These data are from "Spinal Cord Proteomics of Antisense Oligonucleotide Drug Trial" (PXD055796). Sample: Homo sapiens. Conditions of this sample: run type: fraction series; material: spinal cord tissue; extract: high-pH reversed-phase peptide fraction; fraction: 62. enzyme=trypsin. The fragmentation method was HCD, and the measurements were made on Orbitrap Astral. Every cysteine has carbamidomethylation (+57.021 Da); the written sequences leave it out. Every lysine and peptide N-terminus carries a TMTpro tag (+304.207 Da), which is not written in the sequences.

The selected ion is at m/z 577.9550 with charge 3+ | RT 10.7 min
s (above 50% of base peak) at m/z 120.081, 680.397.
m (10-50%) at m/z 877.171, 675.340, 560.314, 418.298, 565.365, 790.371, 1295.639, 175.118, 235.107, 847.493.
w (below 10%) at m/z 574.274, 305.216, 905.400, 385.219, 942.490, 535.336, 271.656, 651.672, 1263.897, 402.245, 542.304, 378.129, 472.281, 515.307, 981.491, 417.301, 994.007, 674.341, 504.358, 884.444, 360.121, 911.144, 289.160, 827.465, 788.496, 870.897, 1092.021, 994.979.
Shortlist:
- IFDFDDDGTLNR | very high, 99%
Chemical formula: C70[13C]7H115N17[15N]2O26; Monoisotopic mass: 1730.8436 Da; Explained intensity: 68%; From protein: Calcium and integrin-binding protein 1 (CIB1, Q99828); Residues: 114-125; Protein's organism: Homo sapiens; Order not shown by the fragments: G8-T9
Peak identities:
m/z 120.081: immonium F
m/z 680.397: b3
m/z 675.340: y6
m/z 560.314: y5
m/z 418.298: b1
m/z 565.365: b2
m/z 790.371: y7
m/z 175.118: y1
m/z 305.216: cleaved tag
m/z 905.400: y8
m/z 385.219: y3-NH3
m/z 942.490: b5
m/z 271.656: y5-H2O²⁺
m/z 402.245: y3
m/z 542.304: y5-H2O
m/z 378.129: DFD internal
m/z 289.160: y2
m/z 827.465: b4